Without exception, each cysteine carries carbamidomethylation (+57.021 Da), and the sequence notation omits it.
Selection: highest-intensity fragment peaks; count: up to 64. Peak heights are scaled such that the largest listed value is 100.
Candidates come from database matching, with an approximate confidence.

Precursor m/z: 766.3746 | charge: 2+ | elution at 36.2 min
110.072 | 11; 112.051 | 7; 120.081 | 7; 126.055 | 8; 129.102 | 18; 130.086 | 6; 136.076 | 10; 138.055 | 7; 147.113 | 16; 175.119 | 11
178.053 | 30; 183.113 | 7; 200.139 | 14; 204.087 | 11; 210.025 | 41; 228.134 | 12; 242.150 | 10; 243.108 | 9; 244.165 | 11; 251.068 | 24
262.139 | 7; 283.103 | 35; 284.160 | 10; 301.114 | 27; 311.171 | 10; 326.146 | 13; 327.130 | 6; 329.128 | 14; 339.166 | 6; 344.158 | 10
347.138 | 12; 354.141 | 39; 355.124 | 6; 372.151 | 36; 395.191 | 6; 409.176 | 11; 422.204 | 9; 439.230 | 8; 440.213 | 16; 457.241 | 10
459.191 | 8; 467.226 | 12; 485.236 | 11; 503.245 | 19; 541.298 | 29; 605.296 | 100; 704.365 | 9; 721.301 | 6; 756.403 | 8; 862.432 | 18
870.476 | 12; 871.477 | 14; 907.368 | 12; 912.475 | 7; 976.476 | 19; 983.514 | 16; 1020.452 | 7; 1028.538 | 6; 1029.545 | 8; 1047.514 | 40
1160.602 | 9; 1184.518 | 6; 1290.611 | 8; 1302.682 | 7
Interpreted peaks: y5 at 605.296, y10 at 1047.514, b4-H2O at 354.141, b4 at 372.151, b3-H2O at 283.103, y5-CH4SO at 541.298, b3 at 301.114, y9 at 976.476, y8 at 862.432, y1-H2O at 129.102, y1 at 147.113, y10-CH4SO at 983.514, b5-H2O at 467.226, y3 at 409.176, b5 at 485.236, a4 at 344.158, a5 at 457.241, y6 at 704.365, y11 at 1160.602, int GNA at 243.108, int PVM(+15.99)D at 459.191, y2 at 262.139, y9-CH4SO at 912.475, y1-NH3 at 130.086, b4-NH3 at 355.124
Hits: {"EGNAIANGTVPVM(+15.99)DK": "99%"}
Monoisotopic mass: 1530.7348 Da
Mass error: -0.1 ppm
Share of listed intensity explained: 53%
Cleavages seen: 10 of 14
From protein: phosphoglycerate mutase (2,3-diphosphoglycerate-independent) (PLOB_00025406, A0ABN8NUB7)
Protein positions: 23-37
Observed mass: 1530.735 Da

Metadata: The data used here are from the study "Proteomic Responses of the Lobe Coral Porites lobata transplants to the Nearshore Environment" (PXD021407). The sample was sourced from Porites lobata. Coral host S9 fraction in 6 M urea, centrifuged to remove zooxanthellae; reduced, alkylated, trypsin-digested; nanoLC C18 (5-35% acetonitrile, 90 min) on Q Exactive, top-20 DDA, triplicate injections, QC every 5th injection. Recorded for this sample: material: coral fragment; extract: host S9 post-mitochondrial protein fraction, tryptic digest. Cleavage enzyme: trypsin. Note that the data were acquired on Q Exactive with HCD fragmentation.